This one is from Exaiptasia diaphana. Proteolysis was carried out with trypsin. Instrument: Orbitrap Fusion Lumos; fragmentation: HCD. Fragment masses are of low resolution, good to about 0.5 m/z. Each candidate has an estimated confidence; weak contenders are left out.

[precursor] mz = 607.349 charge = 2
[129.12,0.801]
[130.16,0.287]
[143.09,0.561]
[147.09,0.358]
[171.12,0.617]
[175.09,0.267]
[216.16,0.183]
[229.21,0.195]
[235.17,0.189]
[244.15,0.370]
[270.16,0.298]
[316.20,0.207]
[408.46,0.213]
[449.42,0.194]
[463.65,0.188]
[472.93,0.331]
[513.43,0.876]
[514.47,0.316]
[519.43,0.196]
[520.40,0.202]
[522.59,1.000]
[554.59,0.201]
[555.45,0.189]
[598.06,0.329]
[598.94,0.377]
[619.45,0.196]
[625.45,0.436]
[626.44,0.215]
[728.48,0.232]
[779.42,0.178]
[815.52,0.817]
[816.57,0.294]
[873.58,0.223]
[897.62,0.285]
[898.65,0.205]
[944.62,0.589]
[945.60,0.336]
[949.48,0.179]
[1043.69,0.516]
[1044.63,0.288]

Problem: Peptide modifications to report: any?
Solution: No reportable modification.

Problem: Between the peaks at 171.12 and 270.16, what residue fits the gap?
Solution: A gap of 99.04 fits valine (V), residue mass 99.07.

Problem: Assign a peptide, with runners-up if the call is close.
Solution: AVVESSKPLQR 99%

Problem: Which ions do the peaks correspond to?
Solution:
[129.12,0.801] none
[130.16,0.287] none
[143.09,0.561] a2
[147.09,0.358] none
[171.12,0.617] b2
[175.09,0.267] y1
[216.16,0.183] none
[229.21,0.195] none
[235.17,0.189] none
[244.15,0.370] none
[270.16,0.298] b3
[316.20,0.207] none
[408.46,0.213] y7²⁺
[449.42,0.194] none
[463.65,0.188] none
[472.93,0.331] y8²⁺
[513.43,0.876] y4
[514.47,0.316] y4 iso1
[519.43,0.196] none
[520.40,0.202] b10²⁺
[522.59,1.000] y9²⁺
[554.59,0.201] none
[555.45,0.189] none
[598.06,0.329] precursor-H2O²⁺
[598.94,0.377] none
[619.45,0.196] none
[625.45,0.436] none
[626.44,0.215] none
[728.48,0.232] y6
[779.42,0.178] none
[815.52,0.817] y7
[816.57,0.294] y7 iso1
[873.58,0.223] none
[897.62,0.285] none
[898.65,0.205] none
[944.62,0.589] y8
[945.60,0.336] y8 iso1
[949.48,0.179] none
[1043.69,0.516] y9
[1044.63,0.288] y9 iso1

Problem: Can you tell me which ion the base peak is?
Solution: At m/z 522.59 the ion is y9²⁺, which denotes the last 9 residues (VESSKPLQR), charge 2+.

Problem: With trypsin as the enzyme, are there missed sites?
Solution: No site was missed.

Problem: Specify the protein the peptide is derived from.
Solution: cGMP-dependent protein kinase (A0A913XHI6), residues 111 to 121.